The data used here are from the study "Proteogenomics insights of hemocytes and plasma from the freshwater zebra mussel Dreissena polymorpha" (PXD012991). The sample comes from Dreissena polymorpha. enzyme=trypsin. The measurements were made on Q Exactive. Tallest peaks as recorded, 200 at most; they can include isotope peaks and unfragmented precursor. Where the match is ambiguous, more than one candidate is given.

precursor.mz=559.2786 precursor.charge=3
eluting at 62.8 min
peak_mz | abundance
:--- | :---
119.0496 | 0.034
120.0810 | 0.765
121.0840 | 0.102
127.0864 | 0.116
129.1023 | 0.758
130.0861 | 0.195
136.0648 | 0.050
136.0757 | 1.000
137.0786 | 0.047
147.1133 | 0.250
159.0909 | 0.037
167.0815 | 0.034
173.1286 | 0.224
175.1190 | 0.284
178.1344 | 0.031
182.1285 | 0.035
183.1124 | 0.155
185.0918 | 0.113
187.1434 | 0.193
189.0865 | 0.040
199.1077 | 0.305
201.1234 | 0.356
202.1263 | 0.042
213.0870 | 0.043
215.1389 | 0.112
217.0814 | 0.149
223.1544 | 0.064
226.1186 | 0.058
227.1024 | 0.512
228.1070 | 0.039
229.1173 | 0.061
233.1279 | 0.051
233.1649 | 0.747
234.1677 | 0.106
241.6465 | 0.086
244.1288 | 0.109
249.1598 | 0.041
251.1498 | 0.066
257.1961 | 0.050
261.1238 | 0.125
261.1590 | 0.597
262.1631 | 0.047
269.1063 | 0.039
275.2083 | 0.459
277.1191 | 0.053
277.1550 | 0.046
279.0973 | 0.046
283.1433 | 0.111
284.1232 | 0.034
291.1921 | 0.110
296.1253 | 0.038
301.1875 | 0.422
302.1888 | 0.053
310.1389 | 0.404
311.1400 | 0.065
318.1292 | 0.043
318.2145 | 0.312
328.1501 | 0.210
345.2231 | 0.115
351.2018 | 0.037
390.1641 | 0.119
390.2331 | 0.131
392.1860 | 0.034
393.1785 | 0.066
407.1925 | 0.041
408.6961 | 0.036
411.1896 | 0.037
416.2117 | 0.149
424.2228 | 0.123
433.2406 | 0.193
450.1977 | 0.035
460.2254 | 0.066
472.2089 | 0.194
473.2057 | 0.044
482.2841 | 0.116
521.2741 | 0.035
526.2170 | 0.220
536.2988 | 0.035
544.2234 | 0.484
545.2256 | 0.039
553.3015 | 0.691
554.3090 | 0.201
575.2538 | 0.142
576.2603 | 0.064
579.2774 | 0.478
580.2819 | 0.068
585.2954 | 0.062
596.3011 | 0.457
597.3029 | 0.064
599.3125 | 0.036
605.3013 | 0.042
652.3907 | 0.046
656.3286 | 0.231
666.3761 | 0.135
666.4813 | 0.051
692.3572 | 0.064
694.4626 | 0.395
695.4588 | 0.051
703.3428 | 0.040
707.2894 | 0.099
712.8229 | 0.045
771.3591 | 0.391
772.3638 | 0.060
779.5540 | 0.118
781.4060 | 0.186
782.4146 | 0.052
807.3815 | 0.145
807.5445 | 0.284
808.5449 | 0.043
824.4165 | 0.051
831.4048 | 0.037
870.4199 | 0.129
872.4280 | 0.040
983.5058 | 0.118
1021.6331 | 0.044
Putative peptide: unidentified